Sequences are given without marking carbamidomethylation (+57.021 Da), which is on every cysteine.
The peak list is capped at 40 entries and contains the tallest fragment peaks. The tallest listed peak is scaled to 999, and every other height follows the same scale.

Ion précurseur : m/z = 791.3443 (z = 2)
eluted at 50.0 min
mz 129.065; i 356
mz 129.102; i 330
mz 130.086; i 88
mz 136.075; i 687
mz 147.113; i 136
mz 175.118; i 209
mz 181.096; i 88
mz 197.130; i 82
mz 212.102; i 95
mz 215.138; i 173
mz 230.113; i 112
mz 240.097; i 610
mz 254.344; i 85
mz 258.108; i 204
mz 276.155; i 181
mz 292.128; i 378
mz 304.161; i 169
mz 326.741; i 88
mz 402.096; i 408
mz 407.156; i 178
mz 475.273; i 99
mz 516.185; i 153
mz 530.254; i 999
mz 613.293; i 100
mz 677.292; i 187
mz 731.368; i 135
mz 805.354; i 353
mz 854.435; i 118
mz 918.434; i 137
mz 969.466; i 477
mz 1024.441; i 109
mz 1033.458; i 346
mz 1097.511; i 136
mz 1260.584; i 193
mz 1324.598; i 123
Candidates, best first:
- EQYQDLQM[Oxidation]PEER (near certain)
Calculated mass: 1580.6777 Da | Precursor mass error: -2.3 ppm | Share of listed intensity explained: 67% | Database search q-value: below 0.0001 | Organism: Mus musculus | Precursor neutral mass: 1580.674 Da | Order taken from the database: E1-Q2, Y3-Q4, P9-E10
Fragment assignments:
y_1: 175.118
y_2: 304.161
y_4: 530.254
y_5: 677.292
y_6: 805.354
y_7: 918.434
y_8: 1033.458
y_10: 1324.598
b_2: 258.108
y_5-CH4SO: 613.293
y_7-CH4SO: 854.435
y_8-CH4SO: 969.466
y_10-CH4SO: 1260.584
b_2-H2O: 240.097
a_2: 230.113
int(QY): 292.128
int(YQD): 407.156
Imm-Y: 136.075

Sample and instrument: The sample was taken from Mus musculus. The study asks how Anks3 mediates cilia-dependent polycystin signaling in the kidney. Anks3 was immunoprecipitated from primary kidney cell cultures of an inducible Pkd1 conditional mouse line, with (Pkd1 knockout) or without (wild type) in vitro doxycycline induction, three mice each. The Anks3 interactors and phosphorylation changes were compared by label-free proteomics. Experimental condition: strain: Pkd1 flox/flox; Pax8rtTA; TetOCre; material: primary kidney cell culture; extract: anti-Anks3 immunoprecipitate, 75 kDa gel band. The proteins had been digested by trypsin. Instrument: Q Exactive Plus.